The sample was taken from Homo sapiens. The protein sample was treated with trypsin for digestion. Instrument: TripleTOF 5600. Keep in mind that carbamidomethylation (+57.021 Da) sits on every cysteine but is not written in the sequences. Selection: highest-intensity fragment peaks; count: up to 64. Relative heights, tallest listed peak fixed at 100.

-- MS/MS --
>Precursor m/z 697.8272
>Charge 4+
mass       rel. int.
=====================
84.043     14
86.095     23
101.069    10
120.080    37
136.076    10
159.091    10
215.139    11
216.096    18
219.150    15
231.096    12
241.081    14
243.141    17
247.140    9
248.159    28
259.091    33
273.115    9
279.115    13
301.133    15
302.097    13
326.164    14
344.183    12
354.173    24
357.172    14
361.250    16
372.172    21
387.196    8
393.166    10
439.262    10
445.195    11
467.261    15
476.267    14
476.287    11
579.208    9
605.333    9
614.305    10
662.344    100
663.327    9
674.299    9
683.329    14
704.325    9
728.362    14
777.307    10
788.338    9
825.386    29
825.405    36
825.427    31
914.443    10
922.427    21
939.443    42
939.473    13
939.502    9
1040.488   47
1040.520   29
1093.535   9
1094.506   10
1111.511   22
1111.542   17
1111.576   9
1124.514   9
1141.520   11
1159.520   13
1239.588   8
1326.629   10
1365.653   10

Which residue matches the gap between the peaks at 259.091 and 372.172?
Observed difference: 113.081. Matching residue: leucine or isoleucine (L/I). Residue mass: 113.084.

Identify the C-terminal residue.
K = lysine.

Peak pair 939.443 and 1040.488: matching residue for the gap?
They sit 101.045 apart, and that matches threonine (T) (residue mass 101.048).

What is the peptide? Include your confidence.
EEILENWNMFVGSQATNYGEDLTK (secure)

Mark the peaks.
248.159 [y2], 361.250 [y3], 476.267 [y4], 662.344 [y6], 825.405 [y7], 939.443 [y8], 1040.488 [y9], 1111.542 [y10], 1239.588 [y11], 1326.629 [y12], 259.091 [b2], 372.172 [b3], 614.305 [b5], 914.443 [b7], 1159.520 [b9], 922.427 [y8-NH3], 1093.535 [y10-H2O], 1094.506 [y10-NH3], 1365.653 [y13-H2O], 683.329 [y13-H2O^2], 241.081 [b2-H2O], 1141.520 [b9-H2O], 231.096 [a2], 344.183 [a3], 215.139 [int. LT], 279.115 [int. MF], 301.133 [int. NW], 302.097 [int. GED], 86.095 [immonium L/I], 120.080 [immonium F], 136.076 [immonium Y], 159.091 [immonium W]

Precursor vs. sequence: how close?
The calculated m/z is 697.8247, so the error is +3.6 ppm.

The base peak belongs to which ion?
Peak at m/z 662.344, assigned y6: the last 6 residues (GEDLTK), charge 1+.